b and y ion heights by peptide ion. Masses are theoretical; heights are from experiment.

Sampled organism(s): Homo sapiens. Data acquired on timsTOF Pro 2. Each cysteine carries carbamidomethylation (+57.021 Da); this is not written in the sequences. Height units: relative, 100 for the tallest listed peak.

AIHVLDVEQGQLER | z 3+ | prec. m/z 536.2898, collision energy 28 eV
273.156 9 y4^2
304.162 14 y2
322.187 9 b3
325.187 13 b6^2
365.696 17 y6^2
374.721 11 b7^2
417.246 14 y3
421.256 21 b4
439.243 16 b8^2
503.272 19 b9^2
531.783 18 b10^2
534.340 17 b5
537.265 17 y9^2
545.304 19 y4
602.326 100 y5
649.367 46 b6
730.384 50 y6
748.435 18 b7
859.427 15 y7
877.478 3 b8

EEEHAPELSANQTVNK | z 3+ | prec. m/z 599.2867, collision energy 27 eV
261.156 92 y2
360.224 34 y3
431.225 100 y8^2
461.272 48 y4
468.209 32 b8^2
511.725 75 b9^2
525.194 72 b4
589.330 34 y5
596.231 38 b5
604.265 83 b11^2
703.373 45 y6
704.863 89 y13^2
774.410 40 y7
822.326 35 b7
861.442 34 y8
935.411 75 b8

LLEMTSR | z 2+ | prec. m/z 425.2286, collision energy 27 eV
227.175 7 b2
262.151 6 y2
356.218 10 b3
363.199 19 y3
494.239 23 y4
623.282 100 y5
736.366 36 y6

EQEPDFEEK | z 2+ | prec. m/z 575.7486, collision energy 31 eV
258.108 27 b2
276.155 49 y2
387.151 42 b3
405.198 23 y3
552.266 11 y4
599.231 36 b5
667.293 50 y5
746.299 50 b6
764.346 100 y6
893.389 37 y7

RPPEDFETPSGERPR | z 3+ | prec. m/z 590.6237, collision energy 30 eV
254.161 46 b2
272.172 61 y2
399.714 65 y7^2
450.238 94 y8^2
480.257 29 b4
588.294 13 y10^2
595.283 100 b5
614.337 26 y5
645.807 40 y11^2
701.369 67 y6
742.352 48 b6
758.855 98 y13^2
798.376 28 b14^2
798.422 13 y7
807.381 64 y14^2
871.394 28 b7
972.442 41 b8

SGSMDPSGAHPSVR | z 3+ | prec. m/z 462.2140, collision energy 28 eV
229.640 4 y4^2
232.093 12 b3
274.187 4 y2
298.169 5 y5^2
333.688 4 y6^2
361.219 7 y3
362.198 17 y7^2
363.133 6 b4
405.714 34 y8^2
454.241 77 y9^2
458.272 100 y4
478.160 6 b5
511.754 19 y10^2
575.213 2 b6
577.275 7 y11^2
595.331 29 y5
620.791 8 y12^2
649.301 1 y13^2
666.368 12 y6
723.390 25 y7
790.304 1 b9
810.422 39 y8
907.474 19 y9
1022.501 5 y10